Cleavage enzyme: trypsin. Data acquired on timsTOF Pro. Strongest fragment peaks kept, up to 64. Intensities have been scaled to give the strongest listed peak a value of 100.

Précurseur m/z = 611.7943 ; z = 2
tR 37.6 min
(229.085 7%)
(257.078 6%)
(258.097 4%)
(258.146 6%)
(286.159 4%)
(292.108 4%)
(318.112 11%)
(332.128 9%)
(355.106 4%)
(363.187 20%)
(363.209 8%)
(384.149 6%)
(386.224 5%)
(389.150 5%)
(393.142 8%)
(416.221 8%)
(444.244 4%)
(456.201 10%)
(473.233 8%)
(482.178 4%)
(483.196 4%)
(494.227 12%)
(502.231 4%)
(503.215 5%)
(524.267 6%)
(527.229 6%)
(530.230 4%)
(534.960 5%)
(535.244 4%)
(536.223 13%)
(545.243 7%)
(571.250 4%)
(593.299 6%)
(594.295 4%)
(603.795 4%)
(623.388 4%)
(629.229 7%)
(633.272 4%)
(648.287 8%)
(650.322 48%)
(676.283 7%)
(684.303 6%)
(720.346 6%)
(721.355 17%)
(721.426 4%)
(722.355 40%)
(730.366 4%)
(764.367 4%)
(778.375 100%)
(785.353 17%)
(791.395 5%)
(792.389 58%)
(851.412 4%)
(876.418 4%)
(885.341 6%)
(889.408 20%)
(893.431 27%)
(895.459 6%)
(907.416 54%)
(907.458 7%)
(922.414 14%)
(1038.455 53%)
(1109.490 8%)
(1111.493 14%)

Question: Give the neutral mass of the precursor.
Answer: Result 1221.574 Da; calc: (m/z − 1.00728) × 2.

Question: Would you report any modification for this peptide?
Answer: No modifications to list.

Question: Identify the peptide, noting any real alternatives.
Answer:
#1 LAMEGAGVMSEK (99%)

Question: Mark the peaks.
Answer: y3 at 363.187 | y4 at 494.227 | y5 at 593.299 | y6 at 650.322 | y7 at 721.355 | y8 at 778.375 | y9 at 907.416 | y10 at 1038.455 | y11 at 1109.490 | b5 at 502.231 | y2-18 at 258.146 | y9-18 at 889.408 | internal MEG at 318.112 | internal AME at 332.128 | internal AMEG at 389.150

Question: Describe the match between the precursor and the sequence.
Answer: The calculated m/z equals 611.7939; accordingly, the error equals +0.6 ppm.